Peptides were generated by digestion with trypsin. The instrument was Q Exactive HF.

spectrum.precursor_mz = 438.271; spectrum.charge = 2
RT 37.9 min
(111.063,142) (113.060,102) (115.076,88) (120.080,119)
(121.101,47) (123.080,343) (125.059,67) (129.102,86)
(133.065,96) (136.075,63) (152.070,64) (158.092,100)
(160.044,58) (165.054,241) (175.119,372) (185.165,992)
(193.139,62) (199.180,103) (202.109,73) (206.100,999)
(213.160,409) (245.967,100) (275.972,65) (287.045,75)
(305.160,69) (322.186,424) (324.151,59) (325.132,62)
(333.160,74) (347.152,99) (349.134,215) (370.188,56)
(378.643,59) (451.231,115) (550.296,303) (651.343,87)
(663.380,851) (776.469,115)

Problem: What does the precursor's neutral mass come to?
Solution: Neutral mass: 874.527 Da; formula: (m/z − 1.00728) × 2.

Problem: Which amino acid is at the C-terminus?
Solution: Arginine (R)

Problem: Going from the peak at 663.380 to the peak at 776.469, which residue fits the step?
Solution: That is a gap of 113.089, so it matches leucine or isoleucine (L/I) (residue mass 113.084).

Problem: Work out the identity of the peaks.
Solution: 120.08: immonium F, 158.09: y1-NH3, 175.12: y1, 185.17: a2, 213.16: b2, 305.16: y2-NH3, 322.19: y2, 451.23: y3, 550.30: y4, 663.38: y5, 776.47: y6

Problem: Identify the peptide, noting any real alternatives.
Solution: VLLVEFR [99%]

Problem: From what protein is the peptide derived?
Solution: 4-vinyl reductase 4VR domain-containing protein (PFDSM3638_05240, A0A5C0XS83), residues 52 to 58.